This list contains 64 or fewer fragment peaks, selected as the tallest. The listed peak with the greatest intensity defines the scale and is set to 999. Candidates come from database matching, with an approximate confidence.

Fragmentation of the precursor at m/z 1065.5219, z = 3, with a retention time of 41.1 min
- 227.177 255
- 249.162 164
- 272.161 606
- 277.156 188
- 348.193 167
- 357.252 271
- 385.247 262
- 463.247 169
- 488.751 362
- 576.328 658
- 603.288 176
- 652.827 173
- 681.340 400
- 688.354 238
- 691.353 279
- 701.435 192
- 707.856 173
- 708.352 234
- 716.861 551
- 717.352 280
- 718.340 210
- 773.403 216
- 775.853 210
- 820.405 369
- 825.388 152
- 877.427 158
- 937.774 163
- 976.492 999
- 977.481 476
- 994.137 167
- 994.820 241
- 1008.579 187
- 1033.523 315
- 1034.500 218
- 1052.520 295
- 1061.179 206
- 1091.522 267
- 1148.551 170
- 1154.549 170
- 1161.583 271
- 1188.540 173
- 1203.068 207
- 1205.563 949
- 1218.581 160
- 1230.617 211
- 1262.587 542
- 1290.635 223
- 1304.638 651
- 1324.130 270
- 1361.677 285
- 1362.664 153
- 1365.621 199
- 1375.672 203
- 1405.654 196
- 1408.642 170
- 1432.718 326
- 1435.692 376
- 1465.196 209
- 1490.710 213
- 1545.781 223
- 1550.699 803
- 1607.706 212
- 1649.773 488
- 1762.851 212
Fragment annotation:
463.247	y3
576.328	y4
691.353	y5
820.405	y6
976.492	y8
488.751	y8²⁺
1091.522	y9
1205.563	y10
603.288	y10²⁺
1304.638	y11
652.827	y11²⁺
1435.692	y12
718.340	y12²⁺
1550.699	y13
775.853	y13²⁺
1649.773	y14
825.388	y14²⁺
1762.851	y15
1203.068	y21²⁺
1324.130	y23²⁺
1405.654	y24²⁺
1490.710	y26²⁺
272.161	b3
385.247	b4
1033.523	b9
1161.583	b10
1290.635	b11
1361.677	b12
681.340	b12²⁺
1432.718	b13
716.861	b13²⁺
1545.781	b14
773.403	b14²⁺
1052.520	b19²⁺
1188.540	y10-NH3
707.856	b13-H2O²⁺
708.352	b13-NH3²⁺
357.252	a4
249.162	int. LY-CO
277.156	int. LY
Top hit: TLGLYGK(+57.02)DQQEAALVDMVNDGVEDLRC(+57.02)K [65%]; alternatively TLGLYGKD(+57.02)QQEAALVDMVNDGVEDLRC(+57.02)K [5%]

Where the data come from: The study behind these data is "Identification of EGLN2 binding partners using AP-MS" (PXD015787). The sample originates from Homo sapiens. The proteins had been digested by trypsin. Instrument used: Q Exactive. Fragmentation used: HCD.